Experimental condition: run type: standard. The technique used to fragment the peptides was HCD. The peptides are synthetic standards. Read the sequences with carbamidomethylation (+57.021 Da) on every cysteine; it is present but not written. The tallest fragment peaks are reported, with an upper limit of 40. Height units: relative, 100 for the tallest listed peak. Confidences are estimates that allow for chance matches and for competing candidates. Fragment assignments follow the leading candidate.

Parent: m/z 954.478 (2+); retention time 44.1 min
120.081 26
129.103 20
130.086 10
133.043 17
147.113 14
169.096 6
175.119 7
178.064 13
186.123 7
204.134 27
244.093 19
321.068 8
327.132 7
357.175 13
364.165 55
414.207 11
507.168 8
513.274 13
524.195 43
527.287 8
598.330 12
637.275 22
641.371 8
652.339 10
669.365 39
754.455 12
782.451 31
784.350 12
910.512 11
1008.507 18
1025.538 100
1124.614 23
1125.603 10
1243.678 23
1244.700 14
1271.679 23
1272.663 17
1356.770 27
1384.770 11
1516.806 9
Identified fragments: 147.113 = y1; 204.134 = y2; 364.165 = y3; 524.195 = y4; 637.275 = y5; 784.350 = y6; 414.207 = b3; 527.287 = b4; 598.330 = b5; 669.365 = b6; 782.451 = b7; 910.512 = b8; 1025.538 = b9; 513.274 = b9++; 1124.614 = b10; 1271.679 = b11; 1384.770 = b12; 129.103 = y1-H2O; 130.086 = y1-NH3; 186.123 = y2-H2O; 507.168 = y4-NH3; 652.339 = b6-NH3; 1008.507 = b9-NH3; 641.371 = a6; 754.455 = a7; 1243.678 = a11; 1356.770 = a12; 244.093 = internal QD; 321.068 = internal CC; 357.175 = internal IQD; 120.081 = Imm-F; 133.043 = Imm-C(cam)
Best hit: RQELAAIQDVFLCCGK
Match confidence: confident, 99%
Molecular formula: C81H134N24O25S2 | Theoretical neutral mass: 1906.9393 Da | Explained intensity: 89% | Bond coverage: 13 of 15 | Observed mass: 1906.941 Da | Residues whose order the peaks leave open: R1-E3